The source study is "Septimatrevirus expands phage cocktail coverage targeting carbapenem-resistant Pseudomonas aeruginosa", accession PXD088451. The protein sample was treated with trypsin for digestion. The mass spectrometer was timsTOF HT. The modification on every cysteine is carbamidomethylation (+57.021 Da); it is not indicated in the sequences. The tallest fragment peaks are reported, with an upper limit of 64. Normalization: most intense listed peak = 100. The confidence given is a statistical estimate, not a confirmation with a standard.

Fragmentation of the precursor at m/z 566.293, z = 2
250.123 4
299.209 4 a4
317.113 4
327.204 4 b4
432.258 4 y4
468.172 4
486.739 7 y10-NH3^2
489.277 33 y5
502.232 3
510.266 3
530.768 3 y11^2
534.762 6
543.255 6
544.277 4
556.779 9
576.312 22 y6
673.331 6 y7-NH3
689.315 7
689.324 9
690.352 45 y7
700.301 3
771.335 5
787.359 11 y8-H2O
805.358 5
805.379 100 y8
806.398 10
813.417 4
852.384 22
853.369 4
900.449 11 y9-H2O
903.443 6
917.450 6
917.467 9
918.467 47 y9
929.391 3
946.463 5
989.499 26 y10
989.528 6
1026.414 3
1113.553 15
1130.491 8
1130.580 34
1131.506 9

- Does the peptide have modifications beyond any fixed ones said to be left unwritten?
  No, none.

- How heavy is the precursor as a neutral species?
  Applying (m/z − 1.00728) × 2 yields 1130.571 Da.

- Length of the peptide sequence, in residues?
  It has 12 residues.

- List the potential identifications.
  AAAIDNSGGSLR
Match probability: 0.99